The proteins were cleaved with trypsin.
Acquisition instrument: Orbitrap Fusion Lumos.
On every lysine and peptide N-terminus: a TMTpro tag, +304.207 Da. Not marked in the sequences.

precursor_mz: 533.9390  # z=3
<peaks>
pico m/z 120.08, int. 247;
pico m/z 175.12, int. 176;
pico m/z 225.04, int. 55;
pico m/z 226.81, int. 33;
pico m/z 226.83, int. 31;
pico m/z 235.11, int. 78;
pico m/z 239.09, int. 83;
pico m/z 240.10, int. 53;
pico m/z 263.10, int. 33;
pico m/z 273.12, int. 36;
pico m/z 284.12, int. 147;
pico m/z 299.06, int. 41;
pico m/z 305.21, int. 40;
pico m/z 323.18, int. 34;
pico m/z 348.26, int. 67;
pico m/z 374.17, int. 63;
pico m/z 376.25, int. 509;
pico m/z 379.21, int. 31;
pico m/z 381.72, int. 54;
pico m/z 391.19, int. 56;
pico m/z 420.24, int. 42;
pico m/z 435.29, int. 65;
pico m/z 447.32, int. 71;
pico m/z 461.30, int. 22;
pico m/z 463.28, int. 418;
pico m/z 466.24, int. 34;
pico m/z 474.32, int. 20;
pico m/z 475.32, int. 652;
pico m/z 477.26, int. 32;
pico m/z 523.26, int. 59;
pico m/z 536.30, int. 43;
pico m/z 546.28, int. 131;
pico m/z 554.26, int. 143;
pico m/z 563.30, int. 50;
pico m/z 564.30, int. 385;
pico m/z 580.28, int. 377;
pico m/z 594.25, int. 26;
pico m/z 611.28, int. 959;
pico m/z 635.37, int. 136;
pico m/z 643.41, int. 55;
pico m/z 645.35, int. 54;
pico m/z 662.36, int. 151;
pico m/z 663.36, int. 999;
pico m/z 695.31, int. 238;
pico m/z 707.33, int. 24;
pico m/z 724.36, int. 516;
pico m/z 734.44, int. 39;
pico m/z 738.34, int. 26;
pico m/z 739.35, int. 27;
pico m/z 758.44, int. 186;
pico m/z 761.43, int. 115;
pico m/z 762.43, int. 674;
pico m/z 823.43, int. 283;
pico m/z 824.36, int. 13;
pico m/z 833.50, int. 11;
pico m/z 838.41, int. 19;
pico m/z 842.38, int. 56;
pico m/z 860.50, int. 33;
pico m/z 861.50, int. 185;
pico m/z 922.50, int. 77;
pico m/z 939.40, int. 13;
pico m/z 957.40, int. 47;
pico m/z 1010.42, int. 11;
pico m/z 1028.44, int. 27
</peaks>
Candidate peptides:
- AVPADFN[Deamidated]GGSFGR | near certain, 99%
Calculated monoisotopic mass: 1598.8014 Da
Matched intensity: 32%
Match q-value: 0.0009
Measured neutral mass: 1598.795 Da
Fragment assignments: 120.08 = imm(F) | 175.12 = y1 | 284.12 = int(PAD) | 305.21 = whole tag | 348.26 = a1 | 376.25 = b1 | 379.21 = y3 | 447.32 = a2 | 466.24 = y4 | 475.32 = b2 | 523.26 = y5 | 580.28 = y6 | 643.41 = b4 | 695.31 = y7 | 758.44 = b5 | 842.38 = y8 | 939.40 = y9-H2O | 957.40 = y9 | 1010.42 = y10-H2O | 1028.44 = y10